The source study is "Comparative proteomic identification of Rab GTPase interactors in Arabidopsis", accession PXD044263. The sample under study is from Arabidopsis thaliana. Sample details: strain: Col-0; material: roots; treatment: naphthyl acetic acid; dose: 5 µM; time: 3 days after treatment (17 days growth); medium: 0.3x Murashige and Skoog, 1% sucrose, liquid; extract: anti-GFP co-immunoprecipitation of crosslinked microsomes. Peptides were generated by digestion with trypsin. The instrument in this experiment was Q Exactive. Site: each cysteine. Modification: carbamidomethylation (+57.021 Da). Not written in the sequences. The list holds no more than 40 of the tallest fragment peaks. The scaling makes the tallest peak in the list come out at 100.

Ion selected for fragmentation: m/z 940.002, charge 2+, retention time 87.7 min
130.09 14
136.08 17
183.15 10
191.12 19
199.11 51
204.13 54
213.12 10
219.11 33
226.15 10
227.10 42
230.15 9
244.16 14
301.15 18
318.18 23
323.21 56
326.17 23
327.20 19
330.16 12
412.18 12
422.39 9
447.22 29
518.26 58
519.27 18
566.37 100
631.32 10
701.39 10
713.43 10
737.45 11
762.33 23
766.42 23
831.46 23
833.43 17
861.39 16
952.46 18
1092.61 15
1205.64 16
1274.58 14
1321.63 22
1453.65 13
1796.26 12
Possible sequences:
1) FAEPTKNFLSLLAENGK, 99%
Mods: none; Molecular formula: C86H135N21O26; Explained intensity: 34%; Order not shown by the fragments: F1-A2, P4-L9, S10-L12, G16-K17
Assigned peaks: y1-NH3 130.09, a2 191.12, y2 204.13, b2 219.11, y3-NH3 301.15, y3 318.18, int. PTK 327.20, y4 447.22, y5 518.26, y14²⁺ 766.42, y8 831.46